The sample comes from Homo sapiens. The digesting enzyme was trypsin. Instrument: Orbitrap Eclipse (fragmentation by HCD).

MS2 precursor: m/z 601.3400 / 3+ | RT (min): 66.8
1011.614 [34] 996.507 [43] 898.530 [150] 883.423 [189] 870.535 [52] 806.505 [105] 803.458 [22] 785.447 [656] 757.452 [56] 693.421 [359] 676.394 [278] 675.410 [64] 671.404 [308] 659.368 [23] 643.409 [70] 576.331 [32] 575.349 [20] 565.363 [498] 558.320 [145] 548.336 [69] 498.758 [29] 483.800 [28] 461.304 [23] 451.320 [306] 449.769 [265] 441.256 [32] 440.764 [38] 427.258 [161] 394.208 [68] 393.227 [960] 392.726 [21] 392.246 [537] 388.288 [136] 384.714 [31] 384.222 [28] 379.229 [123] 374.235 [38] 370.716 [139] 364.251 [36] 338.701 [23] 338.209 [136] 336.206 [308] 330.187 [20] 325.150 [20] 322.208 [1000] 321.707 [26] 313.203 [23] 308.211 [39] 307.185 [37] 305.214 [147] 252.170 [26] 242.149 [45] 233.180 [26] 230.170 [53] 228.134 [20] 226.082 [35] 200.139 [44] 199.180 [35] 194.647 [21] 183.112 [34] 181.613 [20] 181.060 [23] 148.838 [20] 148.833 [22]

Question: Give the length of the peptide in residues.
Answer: Residue count: 10.

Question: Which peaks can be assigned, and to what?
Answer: 451.320 y(1) +K(+304.21) | 565.363 y(2) +N | 693.421 y(3) +Q | 806.505 y(4) +L | 392.246 b(1) +(+304.21)-S | 883.423 b(5) | 996.507 b(6) +L | 548.336 y(2)-17 | 675.410 y(3)-18 | 676.394 y(3)-17 | 338.701 y(3)-17^2+ | 558.320 b(3)-98 | 671.404 b(4)-98 | 785.447 b(5)-98 | 898.530 b(6)-98 | 1011.614 b(7)-98 | 364.251 a(1) | 461.304 a(2) | 200.139 int(LN-28) | 228.134 int(LN) | 242.149 int(LQ) | 305.214 whole tag

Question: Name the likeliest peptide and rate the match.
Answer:
1. (+304.21)-SPS(+79.97)LNLLQNK(+304.21): firm

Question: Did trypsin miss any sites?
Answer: No missed sites.

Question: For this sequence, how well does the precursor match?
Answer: Theoretical m/z 601.3405; mass error -0.8 ppm.

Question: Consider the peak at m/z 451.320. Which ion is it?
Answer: Assignment for m/z 451.320: y(1), i.e. the last residue (K), charge 1+.